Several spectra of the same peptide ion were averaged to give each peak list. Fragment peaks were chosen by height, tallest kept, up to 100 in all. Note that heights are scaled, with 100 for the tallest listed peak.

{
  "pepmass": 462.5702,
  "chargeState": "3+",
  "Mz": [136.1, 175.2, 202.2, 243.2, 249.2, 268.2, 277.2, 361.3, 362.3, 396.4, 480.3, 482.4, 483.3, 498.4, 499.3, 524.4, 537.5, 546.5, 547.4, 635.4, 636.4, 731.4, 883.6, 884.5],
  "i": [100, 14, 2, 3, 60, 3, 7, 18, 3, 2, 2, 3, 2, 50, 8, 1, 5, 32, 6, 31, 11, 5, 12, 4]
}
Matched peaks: immonium Y 136.1 | y1 175.2 | a2 249.2 | b2 277.2 | y3 361.3 | y3 M+1 362.3 | y4-H2O 480.3 | y4 498.4 | y4 M+1 499.3 | y9-H2O^2+ 546.5 | y5 635.4 | y5 M+1 636.4 | y7 883.6 | y7 M+1 884.5
Call: YIEPTFHHVSR
Confidence: strong, 95%
Not ruled out: n/a
Modifications: none | Chemical formula: C64H92N18O17 | Stretches of unproven order: Y1-I2, E3-P4, T5-F6, V9-S10

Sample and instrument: Organism of origin: Zea mays. Fragmentation was carried out by HCD. The fragment scans are low resolution (about ±0.5 m/z).